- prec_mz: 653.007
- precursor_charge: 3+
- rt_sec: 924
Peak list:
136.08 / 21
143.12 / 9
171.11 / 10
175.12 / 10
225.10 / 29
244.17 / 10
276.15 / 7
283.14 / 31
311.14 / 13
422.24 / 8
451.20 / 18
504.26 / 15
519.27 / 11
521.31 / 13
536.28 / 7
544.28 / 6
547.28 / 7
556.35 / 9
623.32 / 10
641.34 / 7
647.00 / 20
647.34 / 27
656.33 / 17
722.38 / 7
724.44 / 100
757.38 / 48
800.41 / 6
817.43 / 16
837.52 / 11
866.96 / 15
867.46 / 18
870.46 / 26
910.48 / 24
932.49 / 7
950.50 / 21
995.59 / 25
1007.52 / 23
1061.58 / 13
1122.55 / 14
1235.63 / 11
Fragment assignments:
143.12 → internal-GL-CO
171.11 → internal-GL
175.12 → y1
225.10 → b2
504.26 → y8++
519.27 → y4
544.28 → b10++
623.32 → b6
647.00 → prec-H2O+++
647.34 → prec-H2O+++ isotope
656.33 → y5
722.38 → b7
757.38 → y6
817.43 → y14++
866.96 → y15++
867.46 → y15++ isotope
870.46 → y7
910.48 → y16++
932.49 → b9-H2O
950.50 → b9
1007.52 → y8
1122.55 → y9
1235.63 → y10
Call: HSVGLEVLDHLTHNVMR
Reliability: almost certain, 99%
Mods: none
Elemental formula: C84H137N27O25S
Monoisotopic mass: 1956.0000 Da
Matched intensity: 56%
Termini: one end was not made by the enzyme
Residues whose order the peaks leave open: G4-E6, N14-M16

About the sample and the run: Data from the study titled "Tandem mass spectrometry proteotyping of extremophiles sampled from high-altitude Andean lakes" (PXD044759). Environmental isolates cultivated from high-altitude Andean lakes were identified by tandem mass spectrometry proteotyping and compared with 16S rRNA gene sequencing. This dataset holds the shotgun proteome of isolate SS13, a potential new genus related to Chromatiaceae/Alteromonadaceae, searched against a Rheinheimera pan-proteome and its own genome-derived database. Experimental condition: organism: unclassified Chromatiaceae bacterium; strain: isolate SS13; material: cells. Proteolysis: trypsin. The experiment used Q Exactive HF as its mass spectrometer.